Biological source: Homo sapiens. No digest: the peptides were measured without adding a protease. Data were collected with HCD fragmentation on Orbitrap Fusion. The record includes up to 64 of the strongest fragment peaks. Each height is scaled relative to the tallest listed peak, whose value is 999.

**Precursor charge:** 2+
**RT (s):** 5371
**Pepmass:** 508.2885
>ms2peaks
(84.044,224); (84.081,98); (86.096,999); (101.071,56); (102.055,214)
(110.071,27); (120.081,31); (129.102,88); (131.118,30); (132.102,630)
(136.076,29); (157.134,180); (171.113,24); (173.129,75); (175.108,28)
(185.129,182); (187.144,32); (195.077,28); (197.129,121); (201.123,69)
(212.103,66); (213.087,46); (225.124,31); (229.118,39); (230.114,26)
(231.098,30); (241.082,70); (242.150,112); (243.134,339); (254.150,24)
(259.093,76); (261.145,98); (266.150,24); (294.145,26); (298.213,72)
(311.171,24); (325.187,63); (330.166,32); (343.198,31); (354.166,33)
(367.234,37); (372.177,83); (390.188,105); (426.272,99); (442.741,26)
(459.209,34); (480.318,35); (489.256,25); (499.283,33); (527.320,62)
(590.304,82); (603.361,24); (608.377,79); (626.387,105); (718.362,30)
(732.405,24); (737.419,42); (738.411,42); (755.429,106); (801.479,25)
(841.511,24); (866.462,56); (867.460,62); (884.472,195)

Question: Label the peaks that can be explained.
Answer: {"y1 +L": 132.102, "y2 +E": 261.145, "y3 +E": 390.188, "y4 +V": 489.256, "y5 +T": 590.304, "y6 +Q": 718.362, "b2 +AL": 185.129, "b3 +L": 298.213, "b4 +Q": 426.272, "b5 +T": 527.320, "b6 +V": 626.387, "b7 +E": 755.429, "b8 +E": 884.472, "y2-H2O": 243.134, "y3-H2O": 372.177, "b6-H2O": 608.377, "b7-H2O": 737.419, "b8-H2O": 866.462, "a2": 157.134, "parent-H2O 2+": 499.283, "internal TV-CO": 173.129, "internal TV": 201.123, "internal QT-H2O": 212.103, "internal VE": 229.118, "internal QT": 230.114, "internal EE-CO": 231.098, "internal EE-H2O": 241.082, "internal LQ": 242.150, "internal EE": 259.093, "internal LQT-H2O": 325.187, "internal TVE": 330.166, "internal LQT": 343.198, "internal TVEE": 459.209, "imm E-H2O": 84.044, "imm L/I": 86.096, "imm Q": 101.071, "imm E": 102.055, "b8-H2O isotope": 867.460}

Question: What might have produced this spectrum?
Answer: ALLQTVEEL, probability 0.99